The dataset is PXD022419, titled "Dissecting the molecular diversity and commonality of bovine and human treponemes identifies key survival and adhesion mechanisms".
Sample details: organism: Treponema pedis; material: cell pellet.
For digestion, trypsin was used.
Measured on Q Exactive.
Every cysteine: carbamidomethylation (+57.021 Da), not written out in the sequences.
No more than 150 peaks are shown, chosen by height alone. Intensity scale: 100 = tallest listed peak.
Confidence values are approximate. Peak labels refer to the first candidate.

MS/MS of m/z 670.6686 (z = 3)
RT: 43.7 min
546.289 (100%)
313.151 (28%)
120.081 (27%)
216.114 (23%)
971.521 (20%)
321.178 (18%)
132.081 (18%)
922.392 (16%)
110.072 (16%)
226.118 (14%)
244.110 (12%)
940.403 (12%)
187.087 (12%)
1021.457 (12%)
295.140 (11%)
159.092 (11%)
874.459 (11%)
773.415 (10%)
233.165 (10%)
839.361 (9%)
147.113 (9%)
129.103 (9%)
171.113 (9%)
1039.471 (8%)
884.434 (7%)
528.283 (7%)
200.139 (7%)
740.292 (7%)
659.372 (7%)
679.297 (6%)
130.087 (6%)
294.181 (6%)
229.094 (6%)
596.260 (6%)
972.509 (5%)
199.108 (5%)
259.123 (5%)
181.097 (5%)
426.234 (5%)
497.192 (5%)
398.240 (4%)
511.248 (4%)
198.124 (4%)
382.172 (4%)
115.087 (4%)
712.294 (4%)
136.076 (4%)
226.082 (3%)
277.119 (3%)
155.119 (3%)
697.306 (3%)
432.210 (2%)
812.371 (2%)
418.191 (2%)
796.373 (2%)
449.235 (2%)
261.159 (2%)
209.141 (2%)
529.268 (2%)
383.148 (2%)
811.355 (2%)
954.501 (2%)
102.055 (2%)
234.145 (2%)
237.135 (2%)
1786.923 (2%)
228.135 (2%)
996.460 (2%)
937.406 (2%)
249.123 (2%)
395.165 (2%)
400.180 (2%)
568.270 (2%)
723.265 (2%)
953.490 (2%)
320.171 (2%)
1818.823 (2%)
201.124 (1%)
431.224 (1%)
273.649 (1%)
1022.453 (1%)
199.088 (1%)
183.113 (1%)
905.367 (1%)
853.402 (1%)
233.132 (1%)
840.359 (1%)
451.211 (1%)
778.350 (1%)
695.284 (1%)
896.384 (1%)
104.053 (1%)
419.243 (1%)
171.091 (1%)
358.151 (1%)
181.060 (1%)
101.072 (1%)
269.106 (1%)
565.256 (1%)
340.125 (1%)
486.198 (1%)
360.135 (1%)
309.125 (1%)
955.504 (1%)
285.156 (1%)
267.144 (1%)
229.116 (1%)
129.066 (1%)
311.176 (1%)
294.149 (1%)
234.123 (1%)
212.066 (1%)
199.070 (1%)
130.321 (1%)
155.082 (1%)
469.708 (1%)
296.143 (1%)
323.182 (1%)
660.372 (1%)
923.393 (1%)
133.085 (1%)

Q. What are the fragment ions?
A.
- y1, 147.113
- y2, 234.145
- y3, 321.178
- y4, 449.235
- y5, 546.289
- y5²⁺, 273.649
- y6, 659.372
- y7, 773.415
- y8, 874.459
- y9, 971.521
- b2, 244.110
- b3, 358.151
- b6, 740.292
- b7, 839.361
- b8, 940.403
- b9, 1039.471
- y1-H2O, 129.103
- y1-NH3, 130.087
- y4-H2O, 431.224
- y4-NH3, 432.210
- y5-H2O, 528.283
- y5-NH3, 529.268
- b6-NH3, 723.265
- b8-H2O, 922.392
- b9-H2O, 1021.457
- a2, 216.114
- a6, 712.294
- internal-PT-CO, 171.113
- internal-PT-H2O, 181.097
- internal-VT-H2O, 183.113
- internal-PQ-CO, 198.124
- internal-PT, 199.108
- internal-NI-CO, 200.139
- internal-VT, 201.124
- internal-HV-CO, 209.141
- internal-PQ, 226.118
- internal-NI, 228.135
- internal-NN, 229.094
- internal-HV, 237.135
- internal-MH, 269.106
- internal-PTN-H2O, 295.140
- internal-PTN, 313.151
- internal-NNM, 360.135
- internal-NMH, 383.148
- internal-PQSS, 400.180
- internal-PTNI, 426.234
- internal-NNMH, 497.192
- immonium Q, 101.072
- immonium M, 104.053
- immonium H, 110.072
- immonium W, 159.092
- internal-PTN-H2O isotope, 296.143
- y6 isotope, 660.372
- b7 isotope, 840.359
- b8-H2O isotope, 923.393
- b9-H2O isotope, 1022.453

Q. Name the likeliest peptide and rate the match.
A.
1) GWNNMHVTVPTNIPQSSK	99%

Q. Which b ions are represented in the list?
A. b2, b3, b6, b7, b8 and b9.

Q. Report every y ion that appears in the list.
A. y1, y2, y3, y4, y5, y6, y7, y8 and y9.

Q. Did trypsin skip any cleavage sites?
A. It has none.